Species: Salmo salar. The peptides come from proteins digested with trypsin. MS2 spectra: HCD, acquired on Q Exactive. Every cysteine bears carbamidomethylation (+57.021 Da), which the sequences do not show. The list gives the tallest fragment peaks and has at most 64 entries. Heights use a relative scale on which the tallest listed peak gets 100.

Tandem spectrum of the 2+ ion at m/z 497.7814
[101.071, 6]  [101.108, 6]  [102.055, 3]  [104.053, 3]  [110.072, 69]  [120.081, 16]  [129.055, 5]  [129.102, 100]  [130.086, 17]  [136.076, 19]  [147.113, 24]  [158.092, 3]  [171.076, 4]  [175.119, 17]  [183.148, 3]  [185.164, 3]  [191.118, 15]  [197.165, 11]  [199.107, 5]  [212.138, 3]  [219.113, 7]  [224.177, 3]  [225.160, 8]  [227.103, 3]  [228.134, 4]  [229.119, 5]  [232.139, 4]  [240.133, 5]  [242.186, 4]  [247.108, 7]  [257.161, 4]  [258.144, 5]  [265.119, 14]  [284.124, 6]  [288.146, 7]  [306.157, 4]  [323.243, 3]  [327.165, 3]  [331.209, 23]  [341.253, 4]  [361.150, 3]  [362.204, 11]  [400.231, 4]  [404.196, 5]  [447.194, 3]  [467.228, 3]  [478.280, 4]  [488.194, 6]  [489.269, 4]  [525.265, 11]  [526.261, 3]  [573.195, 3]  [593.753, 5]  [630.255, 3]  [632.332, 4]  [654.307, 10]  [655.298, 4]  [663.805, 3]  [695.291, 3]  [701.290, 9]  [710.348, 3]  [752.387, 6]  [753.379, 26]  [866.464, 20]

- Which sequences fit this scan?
  KLVQ[Deamidated]YSQK (99%)

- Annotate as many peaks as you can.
  101.071 immonium Q, 101.108 a1, 129.102 y1-H2O, 130.086 y1-NH3, 136.076 immonium Y, 147.113 y1, 224.177 b2-H2O, 225.160 b2-NH3, 242.186 b2, 257.161 y2-H2O, 258.144 y2-NH3, 323.243 b3-H2O, 341.253 b3, 362.204 y3, 489.269 prec-NH3++, 525.265 y4, 654.307 y5, 753.379 y6, 866.464 y7

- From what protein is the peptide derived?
  Albumin 1 (alb1, P21848), residues 233 to 240 (not unique: other genes encoding it, 1).

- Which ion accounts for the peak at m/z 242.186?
  That peak, m/z 242.186, is b2: the first 2 residues (KL), charge 1+.